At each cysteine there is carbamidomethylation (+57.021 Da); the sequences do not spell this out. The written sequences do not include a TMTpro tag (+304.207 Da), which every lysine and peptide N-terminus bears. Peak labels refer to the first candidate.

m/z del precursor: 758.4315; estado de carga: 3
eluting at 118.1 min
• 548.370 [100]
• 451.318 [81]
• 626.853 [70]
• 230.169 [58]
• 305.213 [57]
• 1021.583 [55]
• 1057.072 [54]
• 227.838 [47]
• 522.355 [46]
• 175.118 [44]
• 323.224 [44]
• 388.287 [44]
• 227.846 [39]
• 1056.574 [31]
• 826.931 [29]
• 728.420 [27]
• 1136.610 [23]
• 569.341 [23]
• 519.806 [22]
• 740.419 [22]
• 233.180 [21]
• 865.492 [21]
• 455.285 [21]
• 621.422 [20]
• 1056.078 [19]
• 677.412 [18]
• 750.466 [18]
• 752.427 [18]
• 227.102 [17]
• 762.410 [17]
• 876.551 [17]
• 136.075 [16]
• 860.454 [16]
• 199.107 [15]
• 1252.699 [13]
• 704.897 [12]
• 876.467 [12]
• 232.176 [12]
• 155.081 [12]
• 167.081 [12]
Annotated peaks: y1 +K (451.318); y2 +A (522.355); y3 +V (621.422); y4 +E (750.466); y5 +D (865.492); y7 +GV (1021.583); y8 +D (1136.610); b3++ +KGD (455.285); b4++ +E (519.806); b5++ +V (569.341); b6 +D (1252.699); b6++ (626.853); b8++ +GV (704.897); b9++ +D (762.410); b10++ +E (826.931); b11++ +V (876.467); precursor-H2O+++ (752.427); whole tag (305.213)
Peptide: KGDEVDGVDEVAK 99%
Chemical formula: C80[13C]21H168N18[15N]6O33 | Monoisotopic mass: 2272.2732 Da | Intensity explained: 45% | Bond coverage: 9 of 12 | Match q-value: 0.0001 | Source protein: Poly [ADP-ribose] polymerase 1 (PARP1, P09874) | Location: 209-221 | Precursor neutral mass: 2272.273 Da

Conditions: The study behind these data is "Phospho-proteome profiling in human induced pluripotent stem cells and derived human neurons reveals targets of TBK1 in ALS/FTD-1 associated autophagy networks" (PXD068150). Sample source (organism): Homo sapiens. The proteins underwent trypsin digestion. MS2 fragmentation method: HCD.